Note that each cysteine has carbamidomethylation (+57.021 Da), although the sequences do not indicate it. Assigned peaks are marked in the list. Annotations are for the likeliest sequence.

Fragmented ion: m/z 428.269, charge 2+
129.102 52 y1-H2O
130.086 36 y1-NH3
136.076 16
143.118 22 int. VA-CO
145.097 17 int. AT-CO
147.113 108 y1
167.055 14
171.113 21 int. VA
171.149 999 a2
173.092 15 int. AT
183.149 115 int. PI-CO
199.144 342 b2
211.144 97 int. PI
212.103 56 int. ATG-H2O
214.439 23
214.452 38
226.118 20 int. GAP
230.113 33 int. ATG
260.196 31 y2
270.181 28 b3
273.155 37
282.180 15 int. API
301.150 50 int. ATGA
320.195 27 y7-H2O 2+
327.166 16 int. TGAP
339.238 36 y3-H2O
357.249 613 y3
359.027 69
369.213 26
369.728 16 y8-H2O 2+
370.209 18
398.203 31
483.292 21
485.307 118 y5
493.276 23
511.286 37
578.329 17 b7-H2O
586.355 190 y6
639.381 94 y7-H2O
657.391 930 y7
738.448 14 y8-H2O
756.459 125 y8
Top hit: VVATGAPIK (near certain)
Chemical formula: C39H70N10O11
Explained intensity: 92%
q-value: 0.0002
Source protein: ATP synthase subunit beta (atpD, B9L7Y7)
Observed mass: 854.523 Da
Residues whose order the peaks leave open: G5-A6

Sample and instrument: This one is from Nautilia sp. PV-1. Conditions of this sample: strain: PV-1; material: cells; genome: NZ_CP026530. enzyme=trypsin. Tandem mass spectra were obtained on Q Exactive HF.